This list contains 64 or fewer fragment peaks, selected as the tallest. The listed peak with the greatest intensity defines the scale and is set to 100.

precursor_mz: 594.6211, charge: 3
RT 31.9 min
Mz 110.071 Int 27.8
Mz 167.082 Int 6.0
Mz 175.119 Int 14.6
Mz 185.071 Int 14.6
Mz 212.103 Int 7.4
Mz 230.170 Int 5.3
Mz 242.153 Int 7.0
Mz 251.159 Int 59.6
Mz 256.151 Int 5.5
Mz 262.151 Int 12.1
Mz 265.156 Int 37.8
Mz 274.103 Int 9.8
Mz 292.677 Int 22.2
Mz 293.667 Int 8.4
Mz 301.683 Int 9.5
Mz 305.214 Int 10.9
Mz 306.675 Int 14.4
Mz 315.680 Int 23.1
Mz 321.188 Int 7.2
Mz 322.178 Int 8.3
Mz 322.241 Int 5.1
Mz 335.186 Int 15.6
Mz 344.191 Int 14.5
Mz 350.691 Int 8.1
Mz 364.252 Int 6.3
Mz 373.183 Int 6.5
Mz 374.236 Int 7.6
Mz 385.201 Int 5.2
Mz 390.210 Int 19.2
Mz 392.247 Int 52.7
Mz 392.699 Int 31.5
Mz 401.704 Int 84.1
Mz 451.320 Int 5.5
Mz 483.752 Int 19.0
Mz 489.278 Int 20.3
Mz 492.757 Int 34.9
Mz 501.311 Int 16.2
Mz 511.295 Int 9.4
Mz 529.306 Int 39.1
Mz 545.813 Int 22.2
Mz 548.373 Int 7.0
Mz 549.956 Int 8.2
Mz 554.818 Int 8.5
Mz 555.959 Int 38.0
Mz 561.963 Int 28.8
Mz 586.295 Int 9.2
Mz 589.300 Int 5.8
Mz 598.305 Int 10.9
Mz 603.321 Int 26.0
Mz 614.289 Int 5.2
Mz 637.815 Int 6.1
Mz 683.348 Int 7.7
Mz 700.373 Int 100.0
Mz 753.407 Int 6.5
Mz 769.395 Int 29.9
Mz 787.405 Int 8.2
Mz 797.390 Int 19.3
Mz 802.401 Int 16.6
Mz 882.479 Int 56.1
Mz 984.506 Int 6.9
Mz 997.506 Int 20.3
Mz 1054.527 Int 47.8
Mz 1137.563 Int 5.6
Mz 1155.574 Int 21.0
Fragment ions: 175.12 = y1 +R, 262.15 = y2 +S, 390.21 = y3 +Q, 489.28 = y4 +V, 603.32 = y5 +N, 700.37 = y6 +P, 350.69 = y6 2+, 392.25 = b1 +(tmtpro)-S, 529.31 = b2 +H, 265.16 = b2 2+, 315.68 = b3 2+ +T, 344.19 = b4 2+ +G, 802.40 = b5 +D, 401.70 = b5 2+, 373.18 = y3-NH3, 586.30 = y5-NH3, 683.35 = y6-NH3, 769.40 = y7-H3PO4, 385.20 = y7-H3PO4 2+, 882.48 = y8-H3PO4, 997.51 = y9-H3PO4, 1054.53 = y10-H3PO4, 1155.57 = y11-H3PO4, 511.30 = b2-H2O, 256.15 = b2-H2O 2+, 306.68 = b3-H2O 2+, 335.19 = b4-H2O 2+, 392.70 = b5-H2O 2+, 984.51 = b7-H3PO4, 492.76 = b7-H3PO4 2+, 598.31 = b9-H3PO4 2+, 364.25 = a1, 501.31 = a2, 561.96 = precursor-H3PO4 3+, 212.10 = internal PN, 274.10 = internal TGD, 110.07 = Imm-H, 305.21 = tag ion
Call: (tmtpro)-SHTGDLS(ph)PNVQSR
ID confidence: very strong, 99%
Modified residues: a TMTpro tag on the N-terminus and phosphorylation on S7
Elemental formula: C64[13C]7H118N21[15N]2O28P
Theoretical neutral mass: 1780.8430 Da
Error: -0.8 ppm
Backbone bonds with an ion: 11 of 12
Species: Mus musculus
Observed mass: 1780.841 Da

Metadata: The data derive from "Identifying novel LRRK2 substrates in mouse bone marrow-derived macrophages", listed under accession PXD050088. Species: Mus musculus. Sample details: material: bone marrow-derived macrophages. enzyme=trypsin. Acquisition: HCD on Orbitrap Eclipse.